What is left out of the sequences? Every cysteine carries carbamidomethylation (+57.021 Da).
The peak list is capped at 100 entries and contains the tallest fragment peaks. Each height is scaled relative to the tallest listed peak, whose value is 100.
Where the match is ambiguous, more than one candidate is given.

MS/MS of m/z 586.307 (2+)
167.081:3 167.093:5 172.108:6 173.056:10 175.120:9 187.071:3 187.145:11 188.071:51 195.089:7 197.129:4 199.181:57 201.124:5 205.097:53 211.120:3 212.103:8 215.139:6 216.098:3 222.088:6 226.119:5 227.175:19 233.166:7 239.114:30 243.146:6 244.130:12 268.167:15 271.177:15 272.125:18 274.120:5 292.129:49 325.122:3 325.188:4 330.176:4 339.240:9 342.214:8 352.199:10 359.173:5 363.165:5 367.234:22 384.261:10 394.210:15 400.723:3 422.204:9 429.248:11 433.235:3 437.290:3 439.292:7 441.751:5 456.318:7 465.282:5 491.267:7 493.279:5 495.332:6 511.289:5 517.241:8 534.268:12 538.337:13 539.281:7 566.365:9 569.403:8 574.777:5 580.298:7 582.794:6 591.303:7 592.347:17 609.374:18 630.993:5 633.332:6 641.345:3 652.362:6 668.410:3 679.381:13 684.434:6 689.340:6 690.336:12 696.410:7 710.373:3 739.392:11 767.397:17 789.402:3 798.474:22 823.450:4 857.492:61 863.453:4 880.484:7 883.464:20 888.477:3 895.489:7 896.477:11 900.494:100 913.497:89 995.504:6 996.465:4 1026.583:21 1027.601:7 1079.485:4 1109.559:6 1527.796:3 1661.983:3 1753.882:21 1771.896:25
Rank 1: GDVPGLVK(carb)ASW
How sure: 90%
Mods: carbamylation on K8
Elemental formula: C53H82N14O16
Explained intensity: 34%
Cleavages seen: 7 of 10
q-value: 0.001
Protein match: Small ribosomal subunit protein uS14 (rpsN, Q9HWE8)
Position in protein: 91-101
Protein's organism: Pseudomonas aeruginosa
Annotated peaks: 900.494 (y8) | 205.097 (y1) | 292.129 (y2) | 367.234 (int. VPGL) | 883.464 (y8-NH3) | 272.125 (b3) | 609.374 (int. PGLVK(carb)A) | 268.167 (int. PGL) | 538.337 (int. PGLVK(carb)) | 534.268 (y4) | 244.130 (a3) | 429.248 (int. VK(carb)AS) | 384.261 (int. LVK(carb)) | 173.056 (b2) | 517.241 (y4-NH3) | 342.214 (int. VK(carb)A) | 539.281 (b6) | 880.484 (b9) | 633.332 (y5) | 363.165 (y3) | 274.120 (y2-H2O) | 441.751 (y8-H2O 2+) | 511.289 (a6) | 330.176 (int. K(carb)AS) | 863.453 (b9-NH3)

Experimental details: Organism(s): Pseudomonas aeruginosa BWHPSA046. Experimental condition: strain: PAO1; material: total cell lysate; extract: streptavidin enrichment of desthiobiotin-clicked proteins. The digesting enzyme was trypsin. Instrument = Q Exactive Plus. Processing: isotope clusters collapsed and converted to charge 1; other peaks left as measured.